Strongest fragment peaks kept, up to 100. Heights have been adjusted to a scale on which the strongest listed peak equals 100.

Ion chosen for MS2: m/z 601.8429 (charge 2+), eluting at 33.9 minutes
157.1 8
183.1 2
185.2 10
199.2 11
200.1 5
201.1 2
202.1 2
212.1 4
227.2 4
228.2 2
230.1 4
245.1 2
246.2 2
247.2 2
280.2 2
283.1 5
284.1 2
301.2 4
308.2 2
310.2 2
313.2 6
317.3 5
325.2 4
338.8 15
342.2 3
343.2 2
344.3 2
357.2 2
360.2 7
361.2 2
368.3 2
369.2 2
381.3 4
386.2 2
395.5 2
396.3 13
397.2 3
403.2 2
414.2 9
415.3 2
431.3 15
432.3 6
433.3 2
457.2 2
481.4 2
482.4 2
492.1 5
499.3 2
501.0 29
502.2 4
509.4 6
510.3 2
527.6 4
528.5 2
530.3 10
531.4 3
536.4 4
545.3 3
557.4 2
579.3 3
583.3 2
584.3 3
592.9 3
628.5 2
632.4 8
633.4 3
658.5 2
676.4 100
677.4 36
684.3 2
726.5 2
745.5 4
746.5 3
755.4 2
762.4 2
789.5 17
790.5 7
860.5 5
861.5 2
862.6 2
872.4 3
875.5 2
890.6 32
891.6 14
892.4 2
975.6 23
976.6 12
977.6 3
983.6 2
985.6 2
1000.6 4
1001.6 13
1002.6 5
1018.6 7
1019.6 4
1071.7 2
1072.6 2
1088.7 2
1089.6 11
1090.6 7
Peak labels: 157.1 a2+, 185.2 b2+, 313.2 b3+, 317.3 y3+, 338.8 y6++, 396.3 b4-H2O+, 414.2 b4+, 432.3 y4+, 433.3 y4+ iso1, 501.0 y9-H2O++, 509.4 b5-H2O+, 545.3 y10++, 579.3 y5+, 592.9 prec-H2O++, 676.4 y6+, 677.4 y6+ iso1, 789.5 y7+, 790.5 y7+ iso1, 890.6 y8+, 891.6 y8+ iso1, 1000.6 y9-H2O+, 1001.6 y9-NH3+, 1002.6 y9-NH3+ iso1, 1018.6 y9+, 1019.6 y9+ iso1, 1071.7 y10-H2O+, 1089.6 y10+, 1090.6 y10+ iso1
Possible sequences:
* IAQTIPFDAVK	very high
Error: +0.5 ppm; Explained intensity: 60%; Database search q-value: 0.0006; Precursor neutral mass: 1201.671 Da; Order taken from the database: A9-K11

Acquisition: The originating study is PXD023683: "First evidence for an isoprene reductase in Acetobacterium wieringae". Sample conditions: organism: enrichment culture (Acetobacterium wieringae and Comamonas sp.); material: cells; medium: H2/bicarbonate minimal medium; treatment: isoprene; time: 10 days. Digestion of the proteins employed trypsin. Fragmentation by HCD; spectra measured on Orbitrap Fusion Lumos. Expect fragment mass errors of up to 0.5 m/z.